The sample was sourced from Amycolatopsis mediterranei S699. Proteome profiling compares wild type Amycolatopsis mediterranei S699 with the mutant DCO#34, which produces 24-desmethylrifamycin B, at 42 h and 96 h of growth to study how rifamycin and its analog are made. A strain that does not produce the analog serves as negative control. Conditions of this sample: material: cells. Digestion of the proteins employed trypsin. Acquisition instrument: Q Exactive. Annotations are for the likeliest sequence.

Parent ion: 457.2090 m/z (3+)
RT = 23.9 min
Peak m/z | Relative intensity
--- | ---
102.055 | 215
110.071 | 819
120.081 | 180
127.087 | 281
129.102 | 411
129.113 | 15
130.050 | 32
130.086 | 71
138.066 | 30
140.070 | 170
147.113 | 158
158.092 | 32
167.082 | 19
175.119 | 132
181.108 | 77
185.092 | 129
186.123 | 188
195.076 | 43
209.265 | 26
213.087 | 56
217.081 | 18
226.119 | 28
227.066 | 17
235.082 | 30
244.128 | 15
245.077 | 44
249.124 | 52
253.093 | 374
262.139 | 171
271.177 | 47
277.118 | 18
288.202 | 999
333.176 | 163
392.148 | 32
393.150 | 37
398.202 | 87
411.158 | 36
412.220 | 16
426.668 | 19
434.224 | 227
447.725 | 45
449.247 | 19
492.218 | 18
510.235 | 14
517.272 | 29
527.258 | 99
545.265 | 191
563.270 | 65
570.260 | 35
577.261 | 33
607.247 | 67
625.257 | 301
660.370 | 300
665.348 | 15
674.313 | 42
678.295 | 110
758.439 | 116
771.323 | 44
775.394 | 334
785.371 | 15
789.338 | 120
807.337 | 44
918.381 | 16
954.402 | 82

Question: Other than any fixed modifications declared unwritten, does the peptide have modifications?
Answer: No, none.

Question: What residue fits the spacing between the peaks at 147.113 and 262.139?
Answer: Gap 115.026: aspartate (D), residue mass 115.027.

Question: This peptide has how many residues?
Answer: Its length is 12 residues.

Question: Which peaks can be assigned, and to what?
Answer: a1 102.055 | Imm-F 120.081 | y1-H2O 129.102 | y1-NH3 130.086 | y1 147.113 | b2-H2O 213.087 | y2-H2O 244.128 | y2 262.139 | y3 333.176 | b4-H2O 398.202 | y4 434.224 | b5-H2O 545.265 | y5 563.270 | y10^2+ 570.260 | b6-H2O 674.313 | y6 678.295 | b7-H2O 789.338 | b8-H2O 918.381 | y8 954.402

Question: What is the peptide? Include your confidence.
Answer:
1. ETGKFEDETADK [very high]

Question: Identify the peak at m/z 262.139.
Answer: m/z 262.139 is due to y2, that is, the last 2 residues (DK), charge 1+.

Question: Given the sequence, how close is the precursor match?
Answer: Taking 457.2088 as the calculated m/z, the error equals +0.5 ppm.

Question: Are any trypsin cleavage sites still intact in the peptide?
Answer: 1, after K4.